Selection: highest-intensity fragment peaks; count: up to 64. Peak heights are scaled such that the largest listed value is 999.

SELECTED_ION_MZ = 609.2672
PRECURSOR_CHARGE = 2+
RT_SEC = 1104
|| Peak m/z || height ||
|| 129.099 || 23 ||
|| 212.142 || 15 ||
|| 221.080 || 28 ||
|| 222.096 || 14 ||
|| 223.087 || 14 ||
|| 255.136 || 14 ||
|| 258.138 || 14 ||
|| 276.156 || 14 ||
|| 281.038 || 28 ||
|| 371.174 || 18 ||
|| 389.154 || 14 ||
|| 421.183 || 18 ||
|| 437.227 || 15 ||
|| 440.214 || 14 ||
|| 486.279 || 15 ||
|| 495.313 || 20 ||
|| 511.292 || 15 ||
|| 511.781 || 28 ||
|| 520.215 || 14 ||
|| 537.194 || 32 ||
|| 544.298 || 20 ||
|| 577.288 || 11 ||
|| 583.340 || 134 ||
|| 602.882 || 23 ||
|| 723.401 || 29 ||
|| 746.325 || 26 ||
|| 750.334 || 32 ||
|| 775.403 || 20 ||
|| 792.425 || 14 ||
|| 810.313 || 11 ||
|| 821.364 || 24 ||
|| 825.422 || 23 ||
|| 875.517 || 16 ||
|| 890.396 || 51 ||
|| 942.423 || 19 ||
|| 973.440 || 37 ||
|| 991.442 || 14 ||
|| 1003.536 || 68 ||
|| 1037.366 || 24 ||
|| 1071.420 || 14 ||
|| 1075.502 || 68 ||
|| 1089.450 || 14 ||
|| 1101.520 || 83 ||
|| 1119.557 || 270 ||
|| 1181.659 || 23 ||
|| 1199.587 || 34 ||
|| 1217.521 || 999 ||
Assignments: 212.142 b2-H2O; 276.156 y2; 583.340 y5; 723.401 y7-H3PO4; 750.334 y6; 890.396 y8-H3PO4; 973.440 b9-H3PO4; 991.442 y9-H3PO4; 1071.420 b9; 1217.521 precursor
First choice: KTS[Phospho]AS[Phospho]PPLEK (likely) / KT[Phospho]SAS[Phospho]PPLEK (long shot)
The site of the modification is ambiguous.

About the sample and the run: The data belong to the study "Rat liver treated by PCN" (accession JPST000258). Sample species: Rattus rattus. Sample conditions: material: liver. The proteins had been digested by trypsin. Spectrometer: TripleTOF 5600.